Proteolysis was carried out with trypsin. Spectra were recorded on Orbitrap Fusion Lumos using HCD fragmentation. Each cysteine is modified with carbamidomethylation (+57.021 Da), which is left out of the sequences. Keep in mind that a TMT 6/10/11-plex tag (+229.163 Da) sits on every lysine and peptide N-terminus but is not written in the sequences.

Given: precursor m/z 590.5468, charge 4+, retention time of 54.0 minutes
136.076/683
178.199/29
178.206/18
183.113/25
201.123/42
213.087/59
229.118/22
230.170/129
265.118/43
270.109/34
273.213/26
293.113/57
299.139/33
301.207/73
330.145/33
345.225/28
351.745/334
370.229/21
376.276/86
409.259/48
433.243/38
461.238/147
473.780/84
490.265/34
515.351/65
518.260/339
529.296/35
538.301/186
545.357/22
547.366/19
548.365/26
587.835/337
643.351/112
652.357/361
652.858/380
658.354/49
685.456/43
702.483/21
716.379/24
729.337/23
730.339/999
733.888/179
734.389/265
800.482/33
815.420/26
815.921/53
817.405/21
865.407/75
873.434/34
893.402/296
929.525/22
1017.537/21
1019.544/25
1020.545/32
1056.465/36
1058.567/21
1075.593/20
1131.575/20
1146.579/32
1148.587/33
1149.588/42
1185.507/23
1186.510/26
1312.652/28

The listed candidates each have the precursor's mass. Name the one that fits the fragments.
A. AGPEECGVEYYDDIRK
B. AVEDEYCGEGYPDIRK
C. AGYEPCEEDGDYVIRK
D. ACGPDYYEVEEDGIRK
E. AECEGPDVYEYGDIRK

It's D: ACGPDYYEVEEDGIRK. Matches among the b and y ions: 2 for A, 2 for B, 2 for C, 18 for D and 3 for E.

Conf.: 99%
Explained peaks: [(730.34, "b(5)"), (136.08, "Imm-Y"), (652.86, "y(9)++ isotope"), (652.36, "y(9)++"), (518.26, "b(3)"), (587.84, "y(8)++"), (351.75, "y(4)++"), (893.40, "b(6)"), (734.39, "y(10)++ isotope"), (538.30, "y(7)++"), (733.89, "y(10)++"), (461.24, "b(2)"), (230.17, "tag ion"), (643.35, "y(9)-H2O++"), (376.28, "y(1)"), (473.78, "y(6)++"), (865.41, "a(6)"), (301.21, "b(1)"), (515.35, "y(2)-NH3"), (213.09, "int(PD)"), (293.11, "int(YE)"), (409.26, "y(5)++"), (685.46, "y(4)-NH3"), (265.12, "int(YE-CO)"), (201.12, "int(EV-CO)"), (433.24, "a(2)"), (1056.47, "b(7)"), (529.30, "y(7)-H2O++"), (270.11, "int(GPD)"), (490.27, "a(3)"), (800.48, "y(5)-NH3"), (1186.51, "b(8) isotope"), (815.42, "y(11)++"), (273.21, "a(1)"), (1185.51, "b(8)"), (929.53, "y(6)-NH3"), (229.12, "int(EV)"), (1058.57, "y(7)-NH3"), (702.48, "y(4)"), (1075.59, "y(7)")]